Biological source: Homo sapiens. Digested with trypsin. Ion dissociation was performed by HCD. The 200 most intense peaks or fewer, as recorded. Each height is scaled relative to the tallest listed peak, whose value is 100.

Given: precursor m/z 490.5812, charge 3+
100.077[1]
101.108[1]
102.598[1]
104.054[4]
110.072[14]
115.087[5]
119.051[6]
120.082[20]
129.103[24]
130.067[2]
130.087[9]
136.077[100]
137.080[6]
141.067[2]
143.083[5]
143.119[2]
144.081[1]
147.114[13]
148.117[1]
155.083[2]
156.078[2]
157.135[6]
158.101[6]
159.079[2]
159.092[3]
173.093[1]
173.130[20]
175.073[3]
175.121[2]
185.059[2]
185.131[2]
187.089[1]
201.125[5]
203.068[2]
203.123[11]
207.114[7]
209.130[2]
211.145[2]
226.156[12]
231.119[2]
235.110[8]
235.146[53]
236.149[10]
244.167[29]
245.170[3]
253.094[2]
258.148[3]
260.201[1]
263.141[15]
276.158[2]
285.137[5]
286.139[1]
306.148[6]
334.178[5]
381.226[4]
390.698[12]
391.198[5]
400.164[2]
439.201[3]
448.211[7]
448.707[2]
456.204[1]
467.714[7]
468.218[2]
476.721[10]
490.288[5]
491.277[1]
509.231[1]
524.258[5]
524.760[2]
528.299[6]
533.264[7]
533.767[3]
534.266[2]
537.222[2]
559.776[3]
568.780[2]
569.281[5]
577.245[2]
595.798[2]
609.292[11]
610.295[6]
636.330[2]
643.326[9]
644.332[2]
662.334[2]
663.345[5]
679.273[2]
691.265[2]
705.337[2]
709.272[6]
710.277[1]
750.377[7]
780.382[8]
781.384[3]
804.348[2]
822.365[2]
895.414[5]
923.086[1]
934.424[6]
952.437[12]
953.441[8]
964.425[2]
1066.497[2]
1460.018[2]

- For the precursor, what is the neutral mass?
  The value is 1468.722 Da, the product of (m/z − 1.00728) and 3.

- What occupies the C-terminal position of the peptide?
  The residue is lysine (K).

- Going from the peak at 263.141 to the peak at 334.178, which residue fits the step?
  Gap: 71.037 | Match: alanine (A) | Residue mass: 71.037

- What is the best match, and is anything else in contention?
  VYAALGN[+0.9840]HDFHPK
Chance of being right: 0.99

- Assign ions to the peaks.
  136.077 imm Y, 235.146 a2, 244.167 y2, 129.103 y1-H2O, 120.082 imm F, 263.141 b2, 110.072 imm H, 147.114 y1, 390.698 y6(2+), 226.156 y2-H2O, 952.437 y8, 476.721 y8(2+), 236.149 a2+i, 130.087 y1-NH3, 643.326 y5, 953.441 y8+i, 780.382 y6, 235.110 int YA, 207.114 int YA-CO, 467.714 y8-H2O(2+), 533.264 y9(2+), 448.211 y7(2+), 306.148 int YAA, 528.299 y4, 137.080 imm Y+i, 157.135 int AL-CO, 934.424 y8-H2O, 391.198 y6(2+)+i, 115.087 int AA-CO, 285.137 int FH, 143.083 int AA, 334.178 b3, 895.414 y7, 524.258 y9-H2O(2+), 381.226 y3, 533.767 y9(2+)+i, 439.201 y7-H2O(2+), 245.170 y2+i, 781.384 y6+i, 559.776 y10-H2O(2+), 524.760 y9-H2O(2+)+i, 253.094 int N[+0.9840]H, 400.164 int HDF, 537.222 int HDFH, 185.131 int AL, 534.266 y9(2+)+2i, 468.218 y8-H2O(2+)+i, 568.780 y10(2+), 644.332 y5+i, 101.108 imm K, 148.117 y1+i, 286.139 int LGN[+0.9840]